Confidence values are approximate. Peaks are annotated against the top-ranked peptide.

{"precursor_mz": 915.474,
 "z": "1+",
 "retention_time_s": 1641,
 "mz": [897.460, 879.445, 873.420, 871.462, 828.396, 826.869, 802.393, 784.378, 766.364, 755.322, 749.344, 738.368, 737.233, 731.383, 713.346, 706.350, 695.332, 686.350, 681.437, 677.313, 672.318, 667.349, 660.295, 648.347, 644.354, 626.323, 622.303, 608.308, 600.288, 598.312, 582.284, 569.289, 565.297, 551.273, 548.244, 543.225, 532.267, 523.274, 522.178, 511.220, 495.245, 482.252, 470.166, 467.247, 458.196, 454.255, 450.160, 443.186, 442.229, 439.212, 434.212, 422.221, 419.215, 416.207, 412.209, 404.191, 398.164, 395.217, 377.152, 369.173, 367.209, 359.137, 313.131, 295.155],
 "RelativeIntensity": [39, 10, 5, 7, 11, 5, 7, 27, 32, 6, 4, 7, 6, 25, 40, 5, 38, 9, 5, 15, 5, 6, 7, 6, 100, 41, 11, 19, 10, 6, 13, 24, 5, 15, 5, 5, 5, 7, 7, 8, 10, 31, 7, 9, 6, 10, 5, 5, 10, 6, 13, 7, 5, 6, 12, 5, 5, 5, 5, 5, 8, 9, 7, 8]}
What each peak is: y5 at 434.212; y7 at 644.354; y8 at 731.383; b4 at 369.173; b5 at 482.252; b6 at 569.289; b7 at 626.323; b8 at 713.346; b9 at 784.378; y5-H2O at 416.207; b6-H2O at 551.273; b7-H2O at 608.308; b8-H2O at 695.332; b9-H2O at 766.364; a5 at 454.255; a7 at 598.312; p-H2O at 897.460; PLSGS internal at 442.229
Candidate: SPSPLSGSAL, probability 99%
Formula: C39H66N10O15 | Calculated monoisotopic mass: 914.4709 Da | Explained intensity: 59% | Bond coverage: 8 of 9 | From protein: Transcription initiation factor TFIID subunit 6 (TAF6, P49848) | Position in protein: 634-643 | Order not shown by the fragments: S1-P2

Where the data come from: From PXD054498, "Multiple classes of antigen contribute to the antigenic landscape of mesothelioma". The sample originates from Homo sapiens. Enzyme: none (no digestion step). MS used: Bruker Daltonics timsTOF series.